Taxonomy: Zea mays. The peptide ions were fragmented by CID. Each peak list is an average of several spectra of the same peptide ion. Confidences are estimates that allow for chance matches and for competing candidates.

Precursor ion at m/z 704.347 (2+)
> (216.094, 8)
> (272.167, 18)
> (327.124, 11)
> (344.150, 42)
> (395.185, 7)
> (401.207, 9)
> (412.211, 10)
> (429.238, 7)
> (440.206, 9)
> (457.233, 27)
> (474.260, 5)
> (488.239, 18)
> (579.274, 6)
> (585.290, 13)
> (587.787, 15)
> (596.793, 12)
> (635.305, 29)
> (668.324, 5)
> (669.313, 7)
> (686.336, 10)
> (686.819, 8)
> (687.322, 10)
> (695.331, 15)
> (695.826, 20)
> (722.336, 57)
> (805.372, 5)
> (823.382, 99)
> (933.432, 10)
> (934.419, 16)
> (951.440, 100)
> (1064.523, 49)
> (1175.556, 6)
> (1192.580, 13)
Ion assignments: 272.167 -> y2 +PR | 401.207 -> y3 +E | 488.239 -> y4 +S | 635.305 -> y5 +F | 722.336 -> y6 +S | 823.382 -> y7 +T | 951.440 -> y8 +Q | 1064.523 -> y9 +L | 1192.580 -> y10 +Q | 596.793 -> y10++ | 216.094 -> b2 +TN | 344.150 -> b3 +Q | 457.233 -> b4 +L | 585.290 -> b5 +Q | 686.336 -> b6 +T | 805.372 -> y7-H2O | 933.432 -> y8-H2O | 934.419 -> y8-NH3 | 1175.556 -> y10-NH3 | 587.787 -> y10-H2O++ | 327.124 -> b3-NH3 | 440.206 -> b4-NH3 | 668.324 -> b6-H2O | 669.313 -> b6-NH3 | 429.238 -> a4 | 695.331 -> p-H2O++ | 695.826 -> p-NH3++
Interpretation: TNQLQTSFSEPR [secure, 99%]
Mods: none
Chemical formula: C59H94N18O22
Theoretical neutral mass: 1406.6790 Da